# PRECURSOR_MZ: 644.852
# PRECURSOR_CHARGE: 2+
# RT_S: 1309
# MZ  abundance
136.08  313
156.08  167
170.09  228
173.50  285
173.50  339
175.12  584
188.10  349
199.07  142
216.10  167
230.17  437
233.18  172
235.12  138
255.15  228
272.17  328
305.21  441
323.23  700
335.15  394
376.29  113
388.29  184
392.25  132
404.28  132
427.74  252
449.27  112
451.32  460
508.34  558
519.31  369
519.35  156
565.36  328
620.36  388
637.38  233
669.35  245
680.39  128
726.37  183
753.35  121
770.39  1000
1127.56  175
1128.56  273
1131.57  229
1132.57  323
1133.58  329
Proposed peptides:
#1 (tmtpro)-VDTPHYPR: 98%
Formula: C52[13C]7H90N14[15N]2O16; Theoretical neutral mass: 1287.6896 Da; Share of listed intensity explained: 37%; Bonds covered: 6 of 7; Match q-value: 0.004; From protein: Protein kinase C delta type (Prkcd, P09215); Organism: Rattus norvegicus
What each peak is: 136.08 imm Y, 175.12 y1, 255.15 y2-NH3, 272.17 y2, 305.21 cleaved tag, 376.29 a1, 404.28 b1, 427.74 b5^2, 519.31 b2, 620.36 b3, 669.35 y5, 770.39 y6

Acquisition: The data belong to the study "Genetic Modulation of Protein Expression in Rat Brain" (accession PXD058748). The sample originates from Rattus norvegicus. Recorded for this sample: material: whole brain. The peptides come from proteins digested with trypsin. Fragmentation: HCD; instrument: Orbitrap Fusion.